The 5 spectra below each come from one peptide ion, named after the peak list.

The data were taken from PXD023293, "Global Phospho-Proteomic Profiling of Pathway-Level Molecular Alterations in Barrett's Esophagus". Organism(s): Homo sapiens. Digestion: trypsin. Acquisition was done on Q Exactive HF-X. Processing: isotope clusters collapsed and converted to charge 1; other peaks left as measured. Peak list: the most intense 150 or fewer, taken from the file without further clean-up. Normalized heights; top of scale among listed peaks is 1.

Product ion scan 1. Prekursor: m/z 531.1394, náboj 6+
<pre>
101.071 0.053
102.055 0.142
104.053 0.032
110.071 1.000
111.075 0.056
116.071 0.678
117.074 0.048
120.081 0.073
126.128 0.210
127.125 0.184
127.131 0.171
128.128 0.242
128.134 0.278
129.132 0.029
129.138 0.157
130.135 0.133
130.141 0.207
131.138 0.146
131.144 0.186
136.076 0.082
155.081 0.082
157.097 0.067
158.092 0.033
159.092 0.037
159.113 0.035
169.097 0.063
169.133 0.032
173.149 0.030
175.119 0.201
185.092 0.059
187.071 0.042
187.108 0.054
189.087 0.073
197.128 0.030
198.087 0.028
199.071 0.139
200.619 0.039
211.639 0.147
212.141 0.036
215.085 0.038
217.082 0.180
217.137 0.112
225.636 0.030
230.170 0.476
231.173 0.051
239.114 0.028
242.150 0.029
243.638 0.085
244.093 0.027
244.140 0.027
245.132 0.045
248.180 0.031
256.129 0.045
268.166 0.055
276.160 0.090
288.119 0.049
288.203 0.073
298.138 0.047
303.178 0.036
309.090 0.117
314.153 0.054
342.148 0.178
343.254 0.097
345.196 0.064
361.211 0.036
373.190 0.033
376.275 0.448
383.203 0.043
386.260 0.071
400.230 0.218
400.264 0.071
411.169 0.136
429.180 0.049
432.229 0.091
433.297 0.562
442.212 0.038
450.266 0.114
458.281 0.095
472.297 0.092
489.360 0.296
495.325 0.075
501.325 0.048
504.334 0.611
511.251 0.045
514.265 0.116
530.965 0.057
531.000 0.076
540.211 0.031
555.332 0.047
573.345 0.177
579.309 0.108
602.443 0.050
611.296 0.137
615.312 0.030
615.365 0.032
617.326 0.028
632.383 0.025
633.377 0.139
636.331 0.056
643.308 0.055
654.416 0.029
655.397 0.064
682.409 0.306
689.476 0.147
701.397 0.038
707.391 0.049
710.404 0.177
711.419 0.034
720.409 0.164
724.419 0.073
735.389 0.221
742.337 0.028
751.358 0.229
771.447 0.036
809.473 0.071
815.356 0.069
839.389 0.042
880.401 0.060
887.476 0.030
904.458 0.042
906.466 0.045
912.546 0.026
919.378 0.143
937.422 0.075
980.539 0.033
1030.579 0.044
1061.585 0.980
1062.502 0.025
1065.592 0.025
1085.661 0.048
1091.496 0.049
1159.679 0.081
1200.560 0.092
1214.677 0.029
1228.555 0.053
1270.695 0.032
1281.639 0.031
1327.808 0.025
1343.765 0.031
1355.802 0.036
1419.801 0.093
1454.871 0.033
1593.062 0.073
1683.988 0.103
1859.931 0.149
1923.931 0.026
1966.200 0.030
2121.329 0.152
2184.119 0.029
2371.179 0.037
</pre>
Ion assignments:
* 175.119 = y1 +R
* 303.178 = y3 +GA
* 400.230 = y4 +P
* 200.619 = y4^2+
* 735.389 = y7 +PTH
* 1030.579 = y10 +PVV
* 1683.988 = y14
* 343.254 = b1 +(tmt)-L
* 472.297 = b2 +E
* 573.345 = b3 +T
* 710.404 = b4 +H
* 809.473 = b5 +V
* 158.092 = y1-NH3
* 383.203 = y4-NH3
* 555.332 = b3-H2O
* 682.409 = a4
* 101.071 = immonium Q
* 102.055 = immonium E
* 110.071 = immonium H
* 230.170 = cleaved tag
* 126.128 = reporter
* 127.125 = reporter
* 127.131 = reporter
* 128.128 = reporter
* 128.134 = reporter
* 129.132 = reporter
* 129.138 = reporter
* 130.135 = reporter
* 130.141 = reporter
* 131.138 = reporter
* 131.144 = reporter
* 111.075 = immonium H 13C
* 231.173 = cleaved tag 13C
Peptide call: (tmt)-LETHVPSPGLTHPAK(tmt)QPVVPTHPGAR 0.90
Cleavages seen: 11 of 25; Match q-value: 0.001; Protein: Beta/gamma crystallin domain-containing protein 2 (CRYBG2, Q8N1P7); Organism: Homo sapiens; Neutral mass: 3180.793 Da; Order taken from the database: P6-H12, P13-Q16, P17-V19, P20-H22, G24-A25

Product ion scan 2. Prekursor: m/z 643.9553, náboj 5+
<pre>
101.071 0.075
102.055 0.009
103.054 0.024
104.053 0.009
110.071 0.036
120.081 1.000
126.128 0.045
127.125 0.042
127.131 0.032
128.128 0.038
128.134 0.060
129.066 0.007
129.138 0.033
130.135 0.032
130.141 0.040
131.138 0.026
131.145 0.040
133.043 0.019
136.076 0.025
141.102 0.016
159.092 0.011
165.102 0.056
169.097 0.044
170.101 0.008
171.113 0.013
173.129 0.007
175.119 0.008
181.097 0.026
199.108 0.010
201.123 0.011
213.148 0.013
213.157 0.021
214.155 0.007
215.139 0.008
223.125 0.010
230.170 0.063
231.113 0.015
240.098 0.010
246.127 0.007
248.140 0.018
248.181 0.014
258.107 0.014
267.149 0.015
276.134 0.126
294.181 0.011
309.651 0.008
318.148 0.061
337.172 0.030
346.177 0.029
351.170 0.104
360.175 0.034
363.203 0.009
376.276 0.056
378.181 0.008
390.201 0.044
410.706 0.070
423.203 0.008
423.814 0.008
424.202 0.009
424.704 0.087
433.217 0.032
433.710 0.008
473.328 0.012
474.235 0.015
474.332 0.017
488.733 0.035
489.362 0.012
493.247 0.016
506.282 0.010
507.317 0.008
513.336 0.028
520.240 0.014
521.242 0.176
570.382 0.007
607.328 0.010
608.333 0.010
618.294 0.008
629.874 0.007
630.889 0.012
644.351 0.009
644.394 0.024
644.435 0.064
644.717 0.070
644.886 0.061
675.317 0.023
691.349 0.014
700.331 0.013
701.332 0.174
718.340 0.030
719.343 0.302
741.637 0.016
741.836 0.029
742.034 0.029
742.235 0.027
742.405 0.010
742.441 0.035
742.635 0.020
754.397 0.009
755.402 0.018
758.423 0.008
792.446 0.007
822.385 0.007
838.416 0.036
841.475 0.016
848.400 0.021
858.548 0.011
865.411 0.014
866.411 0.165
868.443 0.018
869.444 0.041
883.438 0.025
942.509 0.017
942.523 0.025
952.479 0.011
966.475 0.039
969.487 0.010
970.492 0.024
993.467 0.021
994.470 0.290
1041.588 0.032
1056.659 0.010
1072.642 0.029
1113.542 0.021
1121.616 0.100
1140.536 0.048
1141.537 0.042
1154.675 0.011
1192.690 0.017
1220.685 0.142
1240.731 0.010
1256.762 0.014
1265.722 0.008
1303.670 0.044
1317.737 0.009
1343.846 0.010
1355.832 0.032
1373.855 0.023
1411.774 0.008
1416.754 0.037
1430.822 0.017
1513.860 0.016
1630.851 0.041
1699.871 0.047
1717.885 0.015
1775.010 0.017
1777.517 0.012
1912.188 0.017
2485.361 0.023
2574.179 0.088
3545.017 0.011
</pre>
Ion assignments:
* 376.276 = y1 +K(tmt)
* 513.336 = y2 +H
* 742.405 = y4 +ND
* 248.140 = y4^3+
* 841.475 = y5 +V
* 942.523 = y6 +T
* 1041.588 = y7 +V
* 1154.675 = y8 +I
* 1411.774 = y10 +EQ
* 570.382 = b3 +(tmt)-NLL
* 1121.616 = b8
* 1220.685 = b9 +V
* 1317.737 = b10 +P
* 1430.822 = b11 +L
* 1513.860 = b12-H2O
* 1192.690 = a9
* 101.071 = immonium Q
* 102.055 = immonium E
* 110.071 = immonium H
* 133.043 = immonium C(cam)
* 230.170 = cleaved tag
* 126.128 = reporter
* 127.125 = reporter
* 127.131 = reporter
* 128.128 = reporter
* 128.134 = reporter
* 129.138 = reporter
* 130.135 = reporter
* 130.141 = reporter
* 131.138 = reporter
* 131.145 = reporter
Peptide call: (tmt)-NLLLGEHDVPLTC(cam)IEQIVTVNDHK(tmt) 0.90
Cleavages seen: 13 of 23; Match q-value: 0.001; Protein: Myotubularin-related protein 10 (MTMR10, Q9NXD2); Organism: Homo sapiens; Neutral mass: 3214.740 Da; Order taken from the database: N1-L3, L4-D8, T12-I14, E15-Q16, N21-D22

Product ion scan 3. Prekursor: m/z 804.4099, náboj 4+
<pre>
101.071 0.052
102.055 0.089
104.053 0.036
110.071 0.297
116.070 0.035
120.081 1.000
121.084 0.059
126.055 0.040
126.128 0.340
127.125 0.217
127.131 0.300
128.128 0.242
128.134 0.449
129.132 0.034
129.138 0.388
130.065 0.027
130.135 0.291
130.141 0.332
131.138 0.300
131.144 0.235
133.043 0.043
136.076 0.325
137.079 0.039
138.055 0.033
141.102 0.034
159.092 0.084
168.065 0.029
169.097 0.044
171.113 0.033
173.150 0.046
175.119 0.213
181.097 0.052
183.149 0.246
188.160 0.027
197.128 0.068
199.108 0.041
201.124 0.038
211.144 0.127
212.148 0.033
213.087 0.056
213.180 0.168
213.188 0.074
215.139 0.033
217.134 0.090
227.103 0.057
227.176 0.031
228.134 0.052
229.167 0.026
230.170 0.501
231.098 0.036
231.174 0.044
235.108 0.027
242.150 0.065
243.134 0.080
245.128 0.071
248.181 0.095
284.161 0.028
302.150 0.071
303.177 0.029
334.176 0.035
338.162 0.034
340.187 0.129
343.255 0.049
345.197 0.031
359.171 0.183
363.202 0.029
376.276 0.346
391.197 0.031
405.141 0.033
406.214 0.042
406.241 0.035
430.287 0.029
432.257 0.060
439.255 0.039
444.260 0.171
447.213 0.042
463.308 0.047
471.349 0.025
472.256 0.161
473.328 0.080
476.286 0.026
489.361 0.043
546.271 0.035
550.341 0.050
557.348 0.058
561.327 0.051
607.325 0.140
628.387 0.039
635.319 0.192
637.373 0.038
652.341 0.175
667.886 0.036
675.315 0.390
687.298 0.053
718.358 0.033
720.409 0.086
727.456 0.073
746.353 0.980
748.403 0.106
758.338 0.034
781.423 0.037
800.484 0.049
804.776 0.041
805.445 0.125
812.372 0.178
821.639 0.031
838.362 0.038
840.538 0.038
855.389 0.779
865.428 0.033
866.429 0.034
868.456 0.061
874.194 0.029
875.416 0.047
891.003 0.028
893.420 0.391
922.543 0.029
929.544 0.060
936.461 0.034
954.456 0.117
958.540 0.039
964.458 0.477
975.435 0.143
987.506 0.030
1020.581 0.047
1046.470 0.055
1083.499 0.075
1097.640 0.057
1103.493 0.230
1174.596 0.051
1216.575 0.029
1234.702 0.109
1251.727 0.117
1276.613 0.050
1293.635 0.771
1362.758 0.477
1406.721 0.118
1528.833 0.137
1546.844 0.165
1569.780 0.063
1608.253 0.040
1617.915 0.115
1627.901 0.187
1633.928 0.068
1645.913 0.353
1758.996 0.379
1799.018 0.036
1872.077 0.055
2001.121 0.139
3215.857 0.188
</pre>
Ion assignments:
* 175.119 = y1 +R
* 687.298 = y5
* 758.338 = y6 +A
* 855.389 = y7 +P
* 954.456 = y8 +V
* 1083.499 = y9 +E
* 1293.635 = y11 +PL
* 1406.721 = y12 +L
* 1569.780 = y13 +Y
* 345.197 = b1 +(tmt)-D
* 546.271 = b4 +SGG
* 675.315 = b5 +E
* 746.353 = b6 +A
* 893.420 = b7 +F
* 964.458 = b8 +A
* 1174.596 = b10 +PI
* 838.362 = y7-NH3
* 1276.613 = y11-NH3
* 875.416 = b7-H2O
* 718.358 = a6
* 865.428 = a7
* 936.461 = a8
* 141.102 = int. AP-CO
* 169.097 = int. AP
* 171.113 = int. GI
* 183.149 = int. PI-CO
* 197.128 = int. VP
* 211.144 = int. PI
* 215.139 = int. LE-CO
* 217.134 = int. PF-CO
* 228.134 = int. GGI
* 243.134 = int. LE
* 245.128 = int. PF
* 302.150 = int. PFG
* 334.176 = int. GIY
* 340.187 = int. PLE
* 359.171 = int. PFGG
* 391.197 = int. GGIY
* 439.255 = int. PLEV
* 472.256 = int. PFGGI
* 635.319 = int. PFGGIY
* 101.071 = immonium Q
* 102.055 = immonium E
* 110.071 = immonium H
* 120.081 = immonium F
* 133.043 = immonium C(cam)
* 136.076 = immonium Y
* 230.170 = cleaved tag
* 126.128 = reporter
* 127.125 = reporter
* 127.131 = reporter
* 128.128 = reporter
* 128.134 = reporter
* 129.132 = reporter
* 129.138 = reporter
* 130.135 = reporter
* 130.141 = reporter
* 131.138 = reporter
* 131.144 = reporter
* 121.084 = immonium F 13C
* 137.079 = immonium Y 13C
* 212.148 = int. PI 13C
* 231.174 = cleaved tag 13C
* 866.429 = a7 13C
Peptide call: (tmt)-DSGGEAFAPIPFGGIYLPLEVPASQC(cam)HR 0.99
Cleavages seen: 16 of 27; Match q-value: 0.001; Protein: OTU domain-containing protein 7B (OTUD7B, Q6GQQ9); Organism: Homo sapiens; Neutral mass: 3213.610 Da; Order taken from the database: S2-G4, P9-I10, P11-I15, P18-L19, S24-H27

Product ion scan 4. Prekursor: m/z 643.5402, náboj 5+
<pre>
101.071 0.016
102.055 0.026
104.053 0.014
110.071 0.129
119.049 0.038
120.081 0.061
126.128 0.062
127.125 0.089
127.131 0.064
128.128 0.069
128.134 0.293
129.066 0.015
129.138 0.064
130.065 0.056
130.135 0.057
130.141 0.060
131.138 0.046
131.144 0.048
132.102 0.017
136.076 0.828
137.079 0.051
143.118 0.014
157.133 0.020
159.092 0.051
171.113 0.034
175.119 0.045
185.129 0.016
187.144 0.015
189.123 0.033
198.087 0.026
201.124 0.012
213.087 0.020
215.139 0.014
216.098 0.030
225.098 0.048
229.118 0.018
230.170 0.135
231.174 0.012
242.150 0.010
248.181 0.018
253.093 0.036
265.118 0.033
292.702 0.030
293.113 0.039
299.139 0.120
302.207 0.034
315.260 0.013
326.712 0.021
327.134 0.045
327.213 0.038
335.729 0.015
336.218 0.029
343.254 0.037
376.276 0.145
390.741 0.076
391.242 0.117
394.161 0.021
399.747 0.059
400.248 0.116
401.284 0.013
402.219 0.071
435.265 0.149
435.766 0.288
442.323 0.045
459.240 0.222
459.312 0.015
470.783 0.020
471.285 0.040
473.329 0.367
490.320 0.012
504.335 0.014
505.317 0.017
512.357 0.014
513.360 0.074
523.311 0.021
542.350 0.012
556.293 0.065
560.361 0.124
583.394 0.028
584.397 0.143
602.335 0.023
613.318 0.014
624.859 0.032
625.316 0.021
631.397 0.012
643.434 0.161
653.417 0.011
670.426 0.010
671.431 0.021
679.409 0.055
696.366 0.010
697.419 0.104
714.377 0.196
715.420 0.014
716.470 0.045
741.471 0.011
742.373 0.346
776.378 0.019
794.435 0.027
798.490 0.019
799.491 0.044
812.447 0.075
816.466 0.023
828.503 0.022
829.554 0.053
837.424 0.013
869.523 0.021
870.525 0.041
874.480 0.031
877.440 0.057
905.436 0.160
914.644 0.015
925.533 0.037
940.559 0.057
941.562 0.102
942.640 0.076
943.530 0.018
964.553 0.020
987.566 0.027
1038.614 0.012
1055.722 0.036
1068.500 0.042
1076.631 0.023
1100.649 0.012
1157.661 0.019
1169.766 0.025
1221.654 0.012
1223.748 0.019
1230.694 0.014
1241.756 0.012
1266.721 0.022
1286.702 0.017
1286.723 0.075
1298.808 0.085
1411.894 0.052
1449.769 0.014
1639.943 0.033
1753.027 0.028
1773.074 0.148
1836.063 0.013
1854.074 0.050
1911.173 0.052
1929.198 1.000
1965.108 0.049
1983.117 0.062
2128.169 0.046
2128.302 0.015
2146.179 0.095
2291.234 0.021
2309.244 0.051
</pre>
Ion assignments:
* 376.276 = y1 +K(tmt)
* 473.329 = y2 +P
* 560.361 = y3 +S
* 697.419 = y4 +H
* 812.447 = y5 +D
* 925.533 = y6 +I
* 1038.614 = y7 +L
* 1639.943 = y10 +DK(tmt)E
* 1753.027 = y11 +I
* 1854.074 = y12 +T
* 1983.117 = y13 +E
* 2146.179 = y14 +Y
* 2309.244 = y15 +Y
* 402.219 = b2 +(tmt)-GD
* 459.240 = b3 +G
* 556.293 = b4 +P
* 742.373 = b5 +W
* 905.436 = b6 +Y
* 1068.500 = b7 +Y
* 542.350 = y3-H2O
* 679.409 = y4-H2O
* 794.435 = y5-H2O
* 1836.063 = y12-H2O
* 1965.108 = y13-H2O
* 2128.169 = y14-H2O
* 2291.234 = y15-H2O
* 714.377 = a5
* 877.440 = a6
* 187.144 = int. TI-CO
* 201.124 = int. ID-CO
* 215.139 = int. TI
* 225.098 = int. HS
* 229.118 = int. ID
* 253.093 = int. DH
* 265.118 = int. YE-CO
* 293.113 = int. YE
* 299.139 = int. YY-CO
* 327.134 = int. YY
* 394.161 = int. YET
* 602.335 = int. DK(tmt)E
* 715.420 = int. IDK(tmt)E
* 102.055 = immonium E
* 110.071 = immonium H
* 136.076 = immonium Y
* 159.092 = immonium W
* 230.170 = cleaved tag
* 126.128 = reporter
* 127.125 = reporter
* 127.131 = reporter
* 128.128 = reporter
* 128.134 = reporter
* 129.138 = reporter
* 130.135 = reporter
* 130.141 = reporter
* 131.138 = reporter
* 131.144 = reporter
* 137.079 = immonium Y 13C
* 231.174 = cleaved tag 13C
Peptide call: (tmt)-GDGPWYYYETIDK(tmt)ELIDHSPK(tmt) 0.99
Cleavages seen: 17 of 20; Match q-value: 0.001; Protein: NADH dehydrogenase [ubiquinone] 1 beta subcomplex subunit 5, mitochondrial (NDUFB5, O43674); Organism: Homo sapiens; Neutral mass: 3212.665 Da; Order taken from the database: G1-D2, D12-E14

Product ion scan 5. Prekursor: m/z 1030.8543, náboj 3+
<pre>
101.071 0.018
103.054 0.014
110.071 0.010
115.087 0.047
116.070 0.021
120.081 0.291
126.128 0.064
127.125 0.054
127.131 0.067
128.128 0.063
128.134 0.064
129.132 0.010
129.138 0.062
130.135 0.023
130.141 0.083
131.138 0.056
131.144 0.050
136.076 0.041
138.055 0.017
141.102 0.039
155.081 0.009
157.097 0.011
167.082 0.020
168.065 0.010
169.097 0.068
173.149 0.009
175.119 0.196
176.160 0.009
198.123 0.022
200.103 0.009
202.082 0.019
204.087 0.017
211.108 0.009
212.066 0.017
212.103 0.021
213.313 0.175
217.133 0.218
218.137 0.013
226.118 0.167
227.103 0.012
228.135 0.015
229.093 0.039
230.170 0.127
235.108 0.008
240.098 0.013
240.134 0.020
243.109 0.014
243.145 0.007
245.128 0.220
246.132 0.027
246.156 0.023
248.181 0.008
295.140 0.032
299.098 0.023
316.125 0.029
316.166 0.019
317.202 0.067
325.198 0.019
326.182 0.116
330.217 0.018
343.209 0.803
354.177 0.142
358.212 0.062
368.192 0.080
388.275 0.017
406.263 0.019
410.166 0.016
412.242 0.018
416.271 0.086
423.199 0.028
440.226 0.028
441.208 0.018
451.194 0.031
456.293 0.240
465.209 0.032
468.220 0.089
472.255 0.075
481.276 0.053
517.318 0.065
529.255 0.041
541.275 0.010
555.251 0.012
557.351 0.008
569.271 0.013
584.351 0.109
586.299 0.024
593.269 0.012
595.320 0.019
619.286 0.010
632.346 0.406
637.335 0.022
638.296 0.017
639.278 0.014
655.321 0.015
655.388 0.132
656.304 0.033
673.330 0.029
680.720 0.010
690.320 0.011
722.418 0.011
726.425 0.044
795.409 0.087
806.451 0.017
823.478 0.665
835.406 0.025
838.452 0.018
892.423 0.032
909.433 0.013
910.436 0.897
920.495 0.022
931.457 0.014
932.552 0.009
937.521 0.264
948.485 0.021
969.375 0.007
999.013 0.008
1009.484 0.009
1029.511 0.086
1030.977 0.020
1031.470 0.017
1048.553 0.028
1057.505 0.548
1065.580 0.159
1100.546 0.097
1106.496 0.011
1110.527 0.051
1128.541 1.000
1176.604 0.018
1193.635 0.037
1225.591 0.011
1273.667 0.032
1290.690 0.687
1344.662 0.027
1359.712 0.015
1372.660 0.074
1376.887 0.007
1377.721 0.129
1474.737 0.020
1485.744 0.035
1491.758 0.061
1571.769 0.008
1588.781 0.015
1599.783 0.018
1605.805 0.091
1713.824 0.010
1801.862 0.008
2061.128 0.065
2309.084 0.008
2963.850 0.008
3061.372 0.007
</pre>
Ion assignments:
* 175.119 = y1 +R
* 246.156 = y2 +A
* 343.209 = y3 +P
* 456.293 = y4 +I
* 584.351 = y5 +Q
* 655.388 = y6 +A
* 726.425 = y7 +A
* 823.478 = y8 +P
* 412.242 = y8^2+
* 937.521 = y9 +N
* 1065.580 = y10 +Q
* 1193.635 = y11 +Q
* 1290.690 = y12 +P
* 1377.721 = y13 +S
* 1491.758 = y14 +N
* 1605.805 = y15 +N
* 317.202 = b1 +(tmt)-S
* 416.271 = b2 +V
* 517.318 = b3 +T
* 632.346 = b4 +D
* 795.409 = b5 +Y
* 910.436 = b6 +D
* 1057.505 = b7 +F
* 1128.541 = b8 +A
* 1225.591 = b9 +P
* 1372.660 = b10 +F
* 1485.744 = b11 +L
* 1599.783 = b12 +N
* 1713.824 = b13 +N
* 325.198 = y3-H2O
* 326.182 = y3-NH3
* 806.451 = y8-NH3
* 920.495 = y9-NH3
* 1048.553 = y10-NH3
* 1176.604 = y11-NH3
* 1273.667 = y12-NH3
* 637.335 = y12-NH3^2+
* 1359.712 = y13-H2O
* 1474.737 = y14-NH3
* 1588.781 = y15-NH3
* 892.423 = b6-H2O
* 1110.527 = b8-H2O
* 388.275 = a2
* 1029.511 = a7
* 1100.546 = a8
* 1344.662 = a10
* 141.102 = int. AP-CO
* 169.097 = int. AP
* 198.123 = int. PQ-CO
* 200.103 = int. AQ
* 202.082 = int. NS
* 212.103 = int. NP
* 217.133 = int. PF-CO
* 226.118 = int. PQ
* 228.135 = int. LN
* 229.093 = int. NN
* 240.134 = int. PAA
* 243.109 = int. QN
* 245.128 = int. PF
* 316.125 = int. NNS
* 316.166 = int. FAP
* 354.177 = int. PQQ
* 358.212 = int. PFL
* 368.192 = int. PAAQ
* 441.208 = int. SPQQ
* 468.220 = int. PQQN
* 472.255 = int. PFLN
* 481.276 = int. PAAQI
* 586.299 = int. PFLNN
* 673.330 = int. PFLNNS
* 101.071 = immonium Q
* 120.081 = immonium F
* 136.076 = immonium Y
* 230.170 = cleaved tag
* 126.128 = reporter
* 127.125 = reporter
* 127.131 = reporter
* 128.128 = reporter
* 128.134 = reporter
* 129.132 = reporter
* 129.138 = reporter
* 130.135 = reporter
* 130.141 = reporter
* 131.138 = reporter
* 131.144 = reporter
* 218.137 = int. PF-CO 13C
* 246.132 = int. PF 13C
Peptide call: (tmt)-SVTDYDFAPFLNNSPQQNPAAQIPAR 0.99
Cleavages seen: 25 of 25; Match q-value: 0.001; Protein: Unconventional myosin-VI (MYO6, Q9UM54); Organism: Homo sapiens; Neutral mass: 3089.541 Da; Order taken from the database: none